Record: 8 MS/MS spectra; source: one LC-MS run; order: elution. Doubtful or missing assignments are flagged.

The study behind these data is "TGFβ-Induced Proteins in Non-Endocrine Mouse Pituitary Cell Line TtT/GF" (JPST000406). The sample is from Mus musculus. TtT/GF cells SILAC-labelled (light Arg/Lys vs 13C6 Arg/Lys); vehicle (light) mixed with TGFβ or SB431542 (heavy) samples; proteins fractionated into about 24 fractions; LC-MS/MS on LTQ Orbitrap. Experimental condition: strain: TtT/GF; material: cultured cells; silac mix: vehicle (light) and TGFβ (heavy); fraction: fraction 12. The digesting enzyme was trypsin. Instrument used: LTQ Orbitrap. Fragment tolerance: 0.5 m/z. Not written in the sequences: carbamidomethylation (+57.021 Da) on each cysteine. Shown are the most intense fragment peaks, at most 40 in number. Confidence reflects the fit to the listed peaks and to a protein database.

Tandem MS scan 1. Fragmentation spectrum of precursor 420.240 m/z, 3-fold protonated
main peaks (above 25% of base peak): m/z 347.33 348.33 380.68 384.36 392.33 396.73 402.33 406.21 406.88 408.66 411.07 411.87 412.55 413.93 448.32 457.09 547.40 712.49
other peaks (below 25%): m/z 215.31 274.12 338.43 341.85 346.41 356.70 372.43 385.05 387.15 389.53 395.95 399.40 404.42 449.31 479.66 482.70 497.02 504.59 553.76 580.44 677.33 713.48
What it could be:
1) VK[Label:13C(6)]GEYEVTPPK[Label:13C(6)], probability 98%
PTMs: a heavy SILAC label on K2 and a heavy SILAC label on K11 | Monoisotopic mass: 1257.7008 Da | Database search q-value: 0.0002
What each peak is:
274.12: y5(2+) or b3-NH3
347.33: y3
356.70: b6(2+)
402.33: b4-H2O
406.21: b7(2+)
448.32: y4
449.31: y4 iso1
457.09: b8(2+)
547.40: y5
553.76: b10(2+)
580.44: y10(2+)
712.49: b6
713.48: b6 iso1

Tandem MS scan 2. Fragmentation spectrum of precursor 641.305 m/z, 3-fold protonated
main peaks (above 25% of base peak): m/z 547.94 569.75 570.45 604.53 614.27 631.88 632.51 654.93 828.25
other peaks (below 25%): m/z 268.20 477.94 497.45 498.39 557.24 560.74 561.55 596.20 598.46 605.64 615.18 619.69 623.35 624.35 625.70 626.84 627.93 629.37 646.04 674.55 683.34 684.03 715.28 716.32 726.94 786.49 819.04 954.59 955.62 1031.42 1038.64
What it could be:
1) YNHSHDQLVLTGSSDSR[Label:13C(6)], probability 90%
PTMs: a heavy SILAC label on R17 | Monoisotopic mass: 1920.9021 Da | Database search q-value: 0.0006
What each peak is:
268.20: y2
498.39: b8(2+)
547.94: b9(2+)
557.24: y5
596.20: y6-H2O
604.53: b10(2+)
614.27: y6
615.18: y6 iso1
654.93: b11(2+)
674.55: b12-H2O(2+)
683.34: b12(2+)
715.28: y7
716.32: y7 iso1
726.94: b13(2+)
819.04: b15-H2O(2+)
828.25: y8 or b15(2+)

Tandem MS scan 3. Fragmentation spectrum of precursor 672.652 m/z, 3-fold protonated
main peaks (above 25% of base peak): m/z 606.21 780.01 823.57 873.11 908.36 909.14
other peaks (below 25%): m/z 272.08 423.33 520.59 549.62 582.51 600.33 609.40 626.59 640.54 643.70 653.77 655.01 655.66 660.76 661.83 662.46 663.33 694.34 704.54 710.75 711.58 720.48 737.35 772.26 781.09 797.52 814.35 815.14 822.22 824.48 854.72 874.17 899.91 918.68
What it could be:
1) SLAVSHVCQCHQGELER[Label:13C(6)], probability 99%
PTMs: a heavy SILAC label on R17 | Monoisotopic mass: 2014.9409 Da | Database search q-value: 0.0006
What each peak is:
272.08: b3
423.33: y3
549.62: y13(3+)
606.21: y15(3+)
609.40: y5
640.54: b11(2+)
661.83: y10(2+)
694.34: b7
704.54: b12(2+)
711.58: y11(2+)
737.35: y6
780.01: y12(2+)
797.52: b14(2+)
814.35: y13-H2O(2+)
823.57: y13(2+)
873.11: y14(2+)
908.36: y15(2+)
918.68: b16(2+)

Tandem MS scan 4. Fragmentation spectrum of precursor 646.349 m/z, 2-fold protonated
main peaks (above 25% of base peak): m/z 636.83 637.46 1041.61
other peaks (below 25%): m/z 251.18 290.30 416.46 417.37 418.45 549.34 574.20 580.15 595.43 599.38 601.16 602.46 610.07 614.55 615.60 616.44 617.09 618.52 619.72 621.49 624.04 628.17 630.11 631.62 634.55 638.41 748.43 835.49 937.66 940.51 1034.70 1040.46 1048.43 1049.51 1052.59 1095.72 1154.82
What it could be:
1) HLTSAQSVLDSK[Label:13C(6)], probability 99%
PTMs: a heavy SILAC label on K12 | Monoisotopic mass: 1290.6875 Da | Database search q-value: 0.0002
What each peak is:
251.18: b2
549.34: y5-H2O
621.49: b6-NH3
637.46: p-H2O(2+)
638.41: b6
835.49: y8-H2O
937.66: b9
940.51: y9
1034.70: b10-H2O
1041.61: y10
1052.59: b10
1154.82: y11

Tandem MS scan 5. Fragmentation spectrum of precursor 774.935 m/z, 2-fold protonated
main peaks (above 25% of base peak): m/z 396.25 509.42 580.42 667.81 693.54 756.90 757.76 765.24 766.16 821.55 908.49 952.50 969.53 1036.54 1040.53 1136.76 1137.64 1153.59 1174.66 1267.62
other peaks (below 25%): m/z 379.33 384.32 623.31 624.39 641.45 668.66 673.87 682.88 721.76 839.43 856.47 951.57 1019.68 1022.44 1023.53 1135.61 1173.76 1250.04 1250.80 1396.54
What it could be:
1) GELWLLLSGAINEK[Label:13C(6)], probability 30%
2) something else, probability 70%
What each peak is:
379.33: y3-NH3
396.25: y3
509.42: y4
580.42: y5
766.16: p-H2O(2+)
951.57: b9-H2O
969.53: b9
1022.44: b10-H2O
1040.53: b10
1135.61: b11-H2O
1153.59: b11
1250.80: b12-NH3
1267.62: b12
1396.54: b13

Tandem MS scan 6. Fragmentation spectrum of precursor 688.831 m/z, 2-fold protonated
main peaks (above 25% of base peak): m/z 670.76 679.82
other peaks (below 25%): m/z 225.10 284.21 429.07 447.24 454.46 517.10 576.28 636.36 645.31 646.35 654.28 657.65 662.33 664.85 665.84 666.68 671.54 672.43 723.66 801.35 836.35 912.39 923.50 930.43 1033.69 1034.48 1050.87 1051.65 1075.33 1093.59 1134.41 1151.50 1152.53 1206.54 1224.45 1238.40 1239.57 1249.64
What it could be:
1) HSTQSLFEYMK[Label:13C(6)], probability 99%
PTMs: a heavy SILAC label on K11 | Monoisotopic mass: 1375.6538 Da | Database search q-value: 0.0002
What each peak is:
225.10: b2
284.21: y2
447.24: y3
576.28: y4
636.36: b6-H2O
654.28: b6
679.82: p-H2O(2+)
801.35: b7
912.39: b8-H2O
923.50: y7
930.43: b8
1051.65: y8
1093.59: b9
1152.53: y9
1206.54: b10-H2O
1224.45: b10
1239.57: y10

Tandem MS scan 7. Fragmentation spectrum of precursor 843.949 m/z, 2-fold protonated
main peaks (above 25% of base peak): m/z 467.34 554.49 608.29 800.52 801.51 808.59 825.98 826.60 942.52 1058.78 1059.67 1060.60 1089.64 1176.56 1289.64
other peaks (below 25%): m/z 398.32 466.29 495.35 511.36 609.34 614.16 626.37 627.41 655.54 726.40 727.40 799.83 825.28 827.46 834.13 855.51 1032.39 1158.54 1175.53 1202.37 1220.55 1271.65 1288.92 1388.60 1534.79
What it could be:
1) LGGAVLSFSEATSSVQK[Label:13C(6)], probability 99%
PTMs: a heavy SILAC label on K17 | Monoisotopic mass: 1685.8931 Da | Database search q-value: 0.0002
What each peak is:
398.32: b5
467.34: y4
511.36: b6
554.49: y5
655.54: y6
726.40: y7
855.51: y8
942.52: y9
1032.39: b11
1089.64: y10
1158.54: y11-H2O
1176.56: y11
1220.55: b13
1271.65: y12-H2O
1289.64: y12
1388.60: y13 or b15-H2O
1534.79: b16

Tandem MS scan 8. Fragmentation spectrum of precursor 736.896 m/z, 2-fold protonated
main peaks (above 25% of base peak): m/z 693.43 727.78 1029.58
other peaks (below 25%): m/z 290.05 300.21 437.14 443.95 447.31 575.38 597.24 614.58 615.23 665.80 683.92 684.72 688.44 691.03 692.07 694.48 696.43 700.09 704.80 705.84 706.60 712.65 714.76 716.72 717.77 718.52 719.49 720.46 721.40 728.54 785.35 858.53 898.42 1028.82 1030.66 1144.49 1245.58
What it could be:
1) LNTDPMLLQFFK[Label:13C(6)], probability 99%
PTMs: a heavy SILAC label on K12 | Monoisotopic mass: 1471.7841 Da | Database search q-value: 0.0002
What each peak is:
300.21: y2
443.95: b4
447.31: y3
575.38: y4
614.58: y10-H2O(2+)
688.44: y5
727.78: p-H2O(2+)
785.35: b7
898.42: b8
1029.58: y8
1030.66: y8 iso1
1144.49: y9
1245.58: y10